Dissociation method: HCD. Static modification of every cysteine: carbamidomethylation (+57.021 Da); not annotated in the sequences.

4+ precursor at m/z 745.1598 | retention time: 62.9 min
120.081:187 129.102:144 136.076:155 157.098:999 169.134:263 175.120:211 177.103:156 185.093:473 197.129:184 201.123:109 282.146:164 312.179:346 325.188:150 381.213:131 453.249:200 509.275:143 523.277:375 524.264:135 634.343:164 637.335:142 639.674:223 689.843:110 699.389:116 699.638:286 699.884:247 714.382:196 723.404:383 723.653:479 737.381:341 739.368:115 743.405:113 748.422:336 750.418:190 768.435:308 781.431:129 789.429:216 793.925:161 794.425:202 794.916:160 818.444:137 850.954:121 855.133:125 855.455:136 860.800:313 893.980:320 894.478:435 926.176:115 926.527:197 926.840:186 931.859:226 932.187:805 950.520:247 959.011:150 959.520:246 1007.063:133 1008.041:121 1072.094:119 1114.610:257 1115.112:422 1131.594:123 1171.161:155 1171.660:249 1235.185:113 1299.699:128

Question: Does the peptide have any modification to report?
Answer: Negative.

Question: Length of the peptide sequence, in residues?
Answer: The peptide has 26 residues.

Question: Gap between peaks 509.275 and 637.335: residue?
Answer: The gap is 128.060, which matches glutamine (Q), residue mass 128.059.

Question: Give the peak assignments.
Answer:
y1: 175.120
y2: 312.179
y4: 523.277
y6: 748.422
y12(2+): 737.381
y13(2+): 793.925
y15(2+): 893.980
y16(2+): 950.520
y17(2+): 1007.063
y19(2+): 1114.610
y19(3+): 743.405
y20(2+): 1171.161
y21(2+): 1235.185
y24(3+): 931.859
y25(4+): 723.404
b2: 185.093
b3: 282.146
b4: 381.213
b5: 509.275
b6: 637.335
b7: 750.418
y5-NH3: 634.343
a2: 157.098
int(PV-CO): 169.134
int(PV): 197.129
int(IS): 201.123
int(PVQ): 325.188
int(PVQQ): 453.249
immonium F: 120.081
y25(4+)+i: 723.653
y13(2+)+i: 794.425
y15(2+)+i: 894.478
y19(2+)+i: 1115.112
y20(2+)+i: 1171.660

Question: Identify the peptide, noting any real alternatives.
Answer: SPPVQQISQLLSLLHQGQFQPKPNHR [99%]